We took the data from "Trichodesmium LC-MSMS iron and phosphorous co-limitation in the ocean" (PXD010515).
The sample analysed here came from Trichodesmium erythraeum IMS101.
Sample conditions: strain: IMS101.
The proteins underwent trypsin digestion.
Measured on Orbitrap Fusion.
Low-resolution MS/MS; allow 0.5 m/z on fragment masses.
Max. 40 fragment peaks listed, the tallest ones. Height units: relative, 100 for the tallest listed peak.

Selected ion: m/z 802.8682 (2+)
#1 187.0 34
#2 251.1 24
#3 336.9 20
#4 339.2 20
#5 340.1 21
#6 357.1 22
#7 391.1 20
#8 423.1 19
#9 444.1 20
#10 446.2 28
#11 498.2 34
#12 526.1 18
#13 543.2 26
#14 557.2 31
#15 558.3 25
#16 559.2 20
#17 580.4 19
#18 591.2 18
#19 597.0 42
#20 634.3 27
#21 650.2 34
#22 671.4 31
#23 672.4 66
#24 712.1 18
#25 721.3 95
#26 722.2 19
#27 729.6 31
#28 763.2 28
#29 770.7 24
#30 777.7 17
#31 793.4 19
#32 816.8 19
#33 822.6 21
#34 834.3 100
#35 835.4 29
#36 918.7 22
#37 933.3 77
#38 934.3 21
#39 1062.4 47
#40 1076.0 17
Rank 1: GEENLEVLSNEDEK (confidence 0.99)
Mods: none
Error: +0.3 ppm
Explained intensity: 47%
Bonds covered: 7 of 13
Stretches of unproven order: G1-E2, E3-L5, N10-E11, D12-K14
Marked peaks: b2 = 187.0, y3 = 391.1, b5-NH3 = 526.1, b5 = 543.2, y5 = 634.3, b6 = 672.4, y6 = 721.3, y6 isotope = 722.2, y7 = 834.3, y7 isotope = 835.4, y8 = 933.3, y8 isotope = 934.3, y9 = 1062.4